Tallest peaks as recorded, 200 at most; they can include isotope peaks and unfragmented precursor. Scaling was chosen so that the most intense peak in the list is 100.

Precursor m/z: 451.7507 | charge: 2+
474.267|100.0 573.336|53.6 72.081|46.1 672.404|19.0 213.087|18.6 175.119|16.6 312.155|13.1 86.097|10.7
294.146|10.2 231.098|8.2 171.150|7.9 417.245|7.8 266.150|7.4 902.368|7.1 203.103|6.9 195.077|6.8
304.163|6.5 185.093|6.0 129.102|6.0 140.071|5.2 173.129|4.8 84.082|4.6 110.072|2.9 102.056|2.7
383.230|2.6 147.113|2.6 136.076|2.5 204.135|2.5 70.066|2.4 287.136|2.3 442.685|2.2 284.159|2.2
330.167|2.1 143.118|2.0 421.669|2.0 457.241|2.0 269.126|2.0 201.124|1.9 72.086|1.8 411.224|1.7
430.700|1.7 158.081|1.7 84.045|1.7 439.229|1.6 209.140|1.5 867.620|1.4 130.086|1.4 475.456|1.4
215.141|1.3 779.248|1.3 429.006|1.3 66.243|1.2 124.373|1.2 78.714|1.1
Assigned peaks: 175.119: y1, 304.163: y2, 417.245: y3, 474.267: y4, 573.336: y5, 672.404: y6, 231.098: b2, 330.167: b3, 287.136: y2-NH3, 457.241: y4-NH3, 213.087: b2-H2O, 312.155: b3-H2O, 411.224: b4-H2O, 102.056: a1, 203.103: a2, 173.129: internal-TV-CO, 201.124: internal-TV, 72.081: V immonium, 84.045: E-H2O immonium, 86.097: L/I immonium
Peptide: ETVVGLER - almost certain
Modifications: none | Calculated mass: 901.4869 Da | Precursor error: -0.1 ppm | Intensity explained: 75% | Backbone bonds with an ion: 6 of 7 | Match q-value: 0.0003 | Organism: Verticillium dahliae | Observed mass: 901.487 Da

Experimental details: Species sampled: Verticillium dahliae JR2. Sample conditions: strain: JR2; material: mycelium; medium: potato dextrose medium; time: 72 h growth; extract: GFP-Trap affinity pull-down. Protein cleavage by trypsin. Spectra were acquired on Q Exactive HF. The peak lists were processed by MaxQuant, which moves fragments of known charge to their 1+ m/z.